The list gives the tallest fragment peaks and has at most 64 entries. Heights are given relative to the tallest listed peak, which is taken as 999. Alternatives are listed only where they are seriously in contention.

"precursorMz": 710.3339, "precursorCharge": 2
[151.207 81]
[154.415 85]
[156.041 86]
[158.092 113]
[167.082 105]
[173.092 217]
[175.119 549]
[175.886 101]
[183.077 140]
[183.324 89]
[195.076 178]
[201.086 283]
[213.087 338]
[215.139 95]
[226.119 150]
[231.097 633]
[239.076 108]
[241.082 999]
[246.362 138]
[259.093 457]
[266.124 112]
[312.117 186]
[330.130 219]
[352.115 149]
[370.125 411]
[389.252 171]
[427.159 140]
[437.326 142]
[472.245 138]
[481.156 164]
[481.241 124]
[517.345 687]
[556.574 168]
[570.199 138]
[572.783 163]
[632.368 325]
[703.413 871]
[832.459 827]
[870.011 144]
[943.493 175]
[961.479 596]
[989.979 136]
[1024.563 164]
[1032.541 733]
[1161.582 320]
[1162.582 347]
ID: EEEAEEADKTLR, 99%
Molecular formula: C57H94N16O26; Explained intensity: 77%; Organism: Madurella mycetomatis; Neutral mass: 1418.653 Da; Termini: one end was not made by the enzyme; Residues the ladder does not order: T10-L11
Matched peaks:
  158.092 y1-NH3
  173.092 internal EA-CO
  175.119 y1
  183.077 internal EA-H2O
  201.086 internal EA
  215.139 internal TL
  231.097 a2
  241.082 b2-H2O
  259.093 b2
  312.117 internal EEA-H2O
  330.130 internal EEA
  370.125 b3-H2O
  389.252 y3
  472.245 y8-H2O²⁺
  517.345 y4
  570.199 b5-H2O
  572.783 y10-NH3²⁺
  632.368 y5
  703.413 y6
  832.459 y7
  943.493 y8-H2O
  961.479 y8
  1032.541 y9
  1161.582 y10
  1162.582 y10 13C

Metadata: The sample was sourced from Madurella mycetomatis. Mycelia grown 7 days in iron-deplete medium, ground in liquid nitrogen, SDS lysis, FASP tryptic digest; 250 ng peptides on Dionex RSLCnano with Q Exactive, 2 h 13 min gradient, Top15 DDA; Proteome Discoverer search. Experimental condition: strain: MM55; material: mycelia; treatment: iron limitation; time: 7 days; medium: iron-deplete yeast nitrogen base with glucose and glutamine, pH 6.5; extract: SDS lysate, FASP tryptic digest. Enzyme used for proteolysis: trypsin. Precursors were fragmented using HCD; instrument: Q Exactive.